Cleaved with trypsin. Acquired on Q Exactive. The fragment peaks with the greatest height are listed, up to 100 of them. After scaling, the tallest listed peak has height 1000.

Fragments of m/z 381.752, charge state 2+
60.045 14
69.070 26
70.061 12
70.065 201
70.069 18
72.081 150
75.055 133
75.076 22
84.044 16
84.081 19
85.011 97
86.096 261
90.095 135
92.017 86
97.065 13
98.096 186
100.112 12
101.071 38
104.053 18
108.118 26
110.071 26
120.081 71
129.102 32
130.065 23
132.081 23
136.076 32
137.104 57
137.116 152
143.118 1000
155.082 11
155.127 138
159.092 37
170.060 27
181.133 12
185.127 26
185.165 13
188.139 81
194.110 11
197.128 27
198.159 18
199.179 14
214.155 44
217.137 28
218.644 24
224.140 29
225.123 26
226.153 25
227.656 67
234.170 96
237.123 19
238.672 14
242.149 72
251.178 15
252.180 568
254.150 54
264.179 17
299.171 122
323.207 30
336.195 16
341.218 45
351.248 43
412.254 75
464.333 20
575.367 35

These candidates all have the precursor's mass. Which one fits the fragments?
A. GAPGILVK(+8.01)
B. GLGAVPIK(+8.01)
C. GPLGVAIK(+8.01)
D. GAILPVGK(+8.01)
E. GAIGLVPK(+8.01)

E
Matches among the b and y ions: 1 for A, 3 for B, 2 for C, 2 for D and 7 for E.

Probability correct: 99%
Marked peaks: 155.127: y1, 252.180: y2, 351.248: y3, 464.333: y4, 242.149: b3, 299.171: b4, 412.254: b5, 137.116: y1-H2O, 234.170: y2-H2O, 224.140: b3-H2O, 101.071: a2, 214.155: a3, 70.065: imm(P), 72.081: imm(V), 86.096: imm(L/I)